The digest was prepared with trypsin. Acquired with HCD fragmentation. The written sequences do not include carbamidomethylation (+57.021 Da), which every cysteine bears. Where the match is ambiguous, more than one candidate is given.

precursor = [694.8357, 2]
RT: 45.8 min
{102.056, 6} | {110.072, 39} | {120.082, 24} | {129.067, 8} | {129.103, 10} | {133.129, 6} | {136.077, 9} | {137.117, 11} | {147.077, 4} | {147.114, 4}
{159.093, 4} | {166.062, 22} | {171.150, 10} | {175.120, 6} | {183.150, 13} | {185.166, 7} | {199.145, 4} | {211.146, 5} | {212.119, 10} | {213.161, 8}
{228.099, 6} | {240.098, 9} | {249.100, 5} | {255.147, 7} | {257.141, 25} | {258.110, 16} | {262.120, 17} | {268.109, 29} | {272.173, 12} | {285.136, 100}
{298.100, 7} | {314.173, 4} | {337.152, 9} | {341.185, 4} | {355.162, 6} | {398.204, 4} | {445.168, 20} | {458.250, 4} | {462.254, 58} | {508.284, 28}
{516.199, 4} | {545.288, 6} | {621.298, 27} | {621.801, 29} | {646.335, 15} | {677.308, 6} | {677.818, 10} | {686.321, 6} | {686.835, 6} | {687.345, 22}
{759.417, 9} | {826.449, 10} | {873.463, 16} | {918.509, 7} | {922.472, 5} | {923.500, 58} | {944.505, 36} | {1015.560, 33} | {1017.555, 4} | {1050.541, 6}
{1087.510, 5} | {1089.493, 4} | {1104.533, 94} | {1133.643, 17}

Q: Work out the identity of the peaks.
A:
y1: 175.120
y2: 272.173
y3: 458.250
y4: 545.288
y5: 646.335
y6: 759.417
y7: 873.463
y8: 944.505
y9: 1104.533
y10(2+): 621.298
b2: 285.136
b3: 445.168
y2-NH3: 255.147
y9-NH3: 1087.510
a2: 257.141
p-NH3(2+): 686.321
int HC: 298.100
imm H: 110.072
imm F: 120.082
imm W: 159.093
y10(2+) M+1: 621.801

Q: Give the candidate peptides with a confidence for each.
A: FHCANLTSWPR (prob. 99%)

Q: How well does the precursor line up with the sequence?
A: The calculated m/z is 694.8300, so the error is +8.1 ppm.

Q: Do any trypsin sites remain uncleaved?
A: No missed sites.

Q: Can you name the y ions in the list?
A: y1, y2, y3, y4, y5, y6, y7, y8, y9 and y10.